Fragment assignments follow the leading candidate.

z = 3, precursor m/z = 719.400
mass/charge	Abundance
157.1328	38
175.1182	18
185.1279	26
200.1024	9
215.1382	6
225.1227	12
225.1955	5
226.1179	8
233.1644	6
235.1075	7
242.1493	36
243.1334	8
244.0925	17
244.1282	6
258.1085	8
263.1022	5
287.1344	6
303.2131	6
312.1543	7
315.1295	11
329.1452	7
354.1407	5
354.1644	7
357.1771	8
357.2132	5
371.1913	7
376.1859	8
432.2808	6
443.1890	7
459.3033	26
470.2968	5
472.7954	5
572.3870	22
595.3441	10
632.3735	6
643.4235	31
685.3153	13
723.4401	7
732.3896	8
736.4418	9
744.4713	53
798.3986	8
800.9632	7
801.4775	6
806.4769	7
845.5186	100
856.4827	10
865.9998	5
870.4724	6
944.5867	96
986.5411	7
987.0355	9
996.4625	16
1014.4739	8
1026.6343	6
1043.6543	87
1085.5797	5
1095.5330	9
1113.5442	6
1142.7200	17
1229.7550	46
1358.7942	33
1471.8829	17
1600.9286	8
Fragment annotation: 175.1182: y1 +R, 303.2131: y2 +K, 459.3033: y4 +GV, 572.3870: y5 +L, 643.4235: y6 +A, 744.4713: y7 +T, 845.5186: y8 +T, 944.5867: y9 +V, 472.7954: y9^2, 1043.6543: y10 +V, 1142.7200: y11 +V, 1229.7550: y12 +S, 1358.7942: y13 +E, 1471.8829: y14 +L, 736.4418: y14^2, 1600.9286: y15 +E, 800.9632: y15^2, 986.5411: y19^2, 185.1279: b2 +LA, 242.1493: b3 +G, 357.1771: b4 +D, 685.3153: b7 +AQE, 798.3986: b8 +L, 1014.4739: b10 +ES, 1113.5442: b11 +V, 1026.6343: y10-NH3, 856.4827: y16-NH3^2, 996.4625: b10-H2O, 1095.5330: b11-H2O, 157.1328: a2, 200.1024: int AQ, 215.1382: int EL-CO, 225.1227: int EL-H2O, 243.1334: int EL, 244.0925: int AGD, 258.1085: int QE, 315.1295: int DAQ, 329.1452: int AQE, 371.1913: int QEL, 987.0355: y19^2 M+1
Suggested sequence: LAGDAQELESVVVTTALGVKR
Reliability: high
Lower-ranked matches: none close
Mods: none; Formula: C93H162N26O32; Bonds covered: 17 of 20; Measured neutral mass: 2155.178 Da; Residues whose order the peaks leave open: L1-A2, A5-Q6, G18-V19

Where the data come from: The sample derives from Flavobacterium johnsoniae UW101. Recorded for this sample: strain: UW101; extract: SDS-PAGE gel bands, trypsin digest. The peptides result from digestion with trypsin. MS instrument: Orbitrap Fusion Lumos.